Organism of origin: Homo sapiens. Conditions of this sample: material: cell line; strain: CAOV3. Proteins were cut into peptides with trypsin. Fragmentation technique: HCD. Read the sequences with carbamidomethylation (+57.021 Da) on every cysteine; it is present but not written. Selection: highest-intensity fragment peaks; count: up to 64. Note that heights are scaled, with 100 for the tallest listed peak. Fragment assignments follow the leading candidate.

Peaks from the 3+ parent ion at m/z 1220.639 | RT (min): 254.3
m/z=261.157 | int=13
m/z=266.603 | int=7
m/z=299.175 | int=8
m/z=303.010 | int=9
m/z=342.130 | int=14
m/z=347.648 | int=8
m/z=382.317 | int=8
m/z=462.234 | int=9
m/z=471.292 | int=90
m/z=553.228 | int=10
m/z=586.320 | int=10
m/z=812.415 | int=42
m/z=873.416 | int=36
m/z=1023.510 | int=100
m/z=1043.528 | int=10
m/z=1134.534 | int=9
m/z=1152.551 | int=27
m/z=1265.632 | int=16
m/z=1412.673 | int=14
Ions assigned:
261.157 → y2 +NK
471.292 → y4 +PL
586.320 → y5 +D
812.415 → y7 +PE
1023.510 → y9 +PN
1152.551 → y10 +E
1265.632 → y11 +L
1134.534 → y10-18
342.130 → PED internal
462.234 → YGLQ internal
553.228 → PNPED internal
Candidates, best first:
1. EDWKPVLTIN[Deamidated]SIIYGLQYLFLEPNPEDPLNK | 35%
2. EDWKPVLTINSIIYGLQ[Deamidated]YLFLEPNPEDPLNK | 20%
3. EDWKPVLTINSIIYGLQYLFLEPNPEDPLNK selected as M+1 | 5%
4. something unlisted | 40%